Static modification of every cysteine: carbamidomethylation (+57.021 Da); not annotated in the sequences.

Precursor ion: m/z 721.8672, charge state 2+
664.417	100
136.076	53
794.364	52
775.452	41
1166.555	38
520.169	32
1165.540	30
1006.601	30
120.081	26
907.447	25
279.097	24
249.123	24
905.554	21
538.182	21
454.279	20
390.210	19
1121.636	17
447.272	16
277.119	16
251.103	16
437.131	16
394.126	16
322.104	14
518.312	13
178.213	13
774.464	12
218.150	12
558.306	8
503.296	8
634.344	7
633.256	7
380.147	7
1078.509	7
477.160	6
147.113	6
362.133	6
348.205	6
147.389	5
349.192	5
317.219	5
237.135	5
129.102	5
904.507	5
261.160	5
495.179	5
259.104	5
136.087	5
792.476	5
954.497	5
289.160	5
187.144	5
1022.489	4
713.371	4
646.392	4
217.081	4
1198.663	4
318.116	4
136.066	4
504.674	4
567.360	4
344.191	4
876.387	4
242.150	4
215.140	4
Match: [Carbamyl]-DYDTLQPLHVAK
Estimated confidence: medium
Fragment assignments:
129.10 → y1-H2O
136.08 → immonium Y
147.11 → y1
187.14 → int(TL-CO)
215.14 → int(TL)
217.08 → int(DT)
218.15 → y2
237.14 → int(HV)
242.15 → int(LQ)
251.10 → int(YD-CO)
279.10 → int(YD)
317.22 → y3
322.10 → b2
348.21 → int(PLH)
362.13 → int(YDT-H2O)
380.15 → int(YDT)
437.13 → b3
447.27 → int(PLHV)
454.28 → y4
518.31 → int(PLHVA)
520.17 → b4-H2O
538.18 → b4
567.36 → y5
633.26 → b5-H2O
634.34 → y11-NH3++
664.42 → y6
775.45 → y7-NH3
792.48 → y7
876.39 → b7
905.55 → y8
1006.60 → y9
1121.64 → y10

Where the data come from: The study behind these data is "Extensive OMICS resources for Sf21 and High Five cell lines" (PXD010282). The study's record names Spodoptera frugiperda and Trichoplusia ni. The protease used was trypsin. Fragment peaks have been charge-reduced to 1+ wherever their charge could be determined.